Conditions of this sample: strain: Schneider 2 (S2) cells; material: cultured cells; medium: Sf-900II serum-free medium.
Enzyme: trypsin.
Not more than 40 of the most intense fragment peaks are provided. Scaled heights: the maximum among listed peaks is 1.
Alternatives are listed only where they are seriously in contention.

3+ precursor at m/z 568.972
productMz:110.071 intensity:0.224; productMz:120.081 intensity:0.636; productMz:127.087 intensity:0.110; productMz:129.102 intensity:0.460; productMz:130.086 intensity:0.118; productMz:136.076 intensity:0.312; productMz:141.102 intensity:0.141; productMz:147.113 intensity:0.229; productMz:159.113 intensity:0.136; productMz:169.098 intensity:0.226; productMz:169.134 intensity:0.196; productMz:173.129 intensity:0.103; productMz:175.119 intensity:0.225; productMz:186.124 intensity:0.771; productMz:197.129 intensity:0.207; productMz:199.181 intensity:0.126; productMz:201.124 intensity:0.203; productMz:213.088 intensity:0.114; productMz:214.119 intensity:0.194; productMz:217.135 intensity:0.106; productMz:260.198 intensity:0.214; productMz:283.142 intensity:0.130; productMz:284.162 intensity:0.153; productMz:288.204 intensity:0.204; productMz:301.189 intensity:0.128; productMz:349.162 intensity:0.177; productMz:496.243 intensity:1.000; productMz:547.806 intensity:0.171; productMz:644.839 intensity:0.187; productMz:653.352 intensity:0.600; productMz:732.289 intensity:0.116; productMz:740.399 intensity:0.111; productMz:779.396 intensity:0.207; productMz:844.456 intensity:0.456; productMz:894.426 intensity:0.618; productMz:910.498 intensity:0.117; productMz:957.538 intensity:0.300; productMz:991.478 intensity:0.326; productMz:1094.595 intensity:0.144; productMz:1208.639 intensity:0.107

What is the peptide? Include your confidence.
{"NVSVPNHINELAELR": "99%"}

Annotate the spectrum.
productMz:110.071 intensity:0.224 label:immonium H; productMz:120.081 intensity:0.636 label:?; productMz:127.087 intensity:0.110 label:?; productMz:129.102 intensity:0.460 label:?; productMz:130.086 intensity:0.118 label:?; productMz:136.076 intensity:0.312 label:?; productMz:141.102 intensity:0.141 label:?; productMz:147.113 intensity:0.229 label:?; productMz:159.113 intensity:0.136 label:?; productMz:169.098 intensity:0.226 label:?; productMz:169.134 intensity:0.196 label:?; productMz:173.129 intensity:0.103 label:?; productMz:175.119 intensity:0.225 label:y1; productMz:186.124 intensity:0.771 label:a2; productMz:197.129 intensity:0.207 label:?; productMz:199.181 intensity:0.126 label:?; productMz:201.124 intensity:0.203 label:?; productMz:213.088 intensity:0.114 label:?; productMz:214.119 intensity:0.194 label:b2; productMz:217.135 intensity:0.106 label:?; productMz:260.198 intensity:0.214 label:?; productMz:283.142 intensity:0.130 label:b3-H2O; productMz:284.162 intensity:0.153 label:SVP internal; productMz:288.204 intensity:0.204 label:y2; productMz:301.189 intensity:0.128 label:y5++; productMz:349.162 intensity:0.177 label:PNH internal; productMz:496.243 intensity:1.000 label:?; productMz:547.806 intensity:0.171 label:y9++; productMz:644.839 intensity:0.187 label:b12++; productMz:653.352 intensity:0.600 label:y11++; productMz:732.289 intensity:0.116 label:?; productMz:740.399 intensity:0.111 label:?; productMz:779.396 intensity:0.207 label:?; productMz:844.456 intensity:0.456 label:y7; productMz:894.426 intensity:0.618 label:?; productMz:910.498 intensity:0.117 label:?; productMz:957.538 intensity:0.300 label:y8; productMz:991.478 intensity:0.326 label:?; productMz:1094.595 intensity:0.144 label:y9; productMz:1208.639 intensity:0.107 label:y10

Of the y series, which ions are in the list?
y1, y2, y5, y7, y8, y9, y10 and y11.

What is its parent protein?
Nuclear pore complex protein Nup153 (Nup153, Q9VXE6), residues 658 to 672.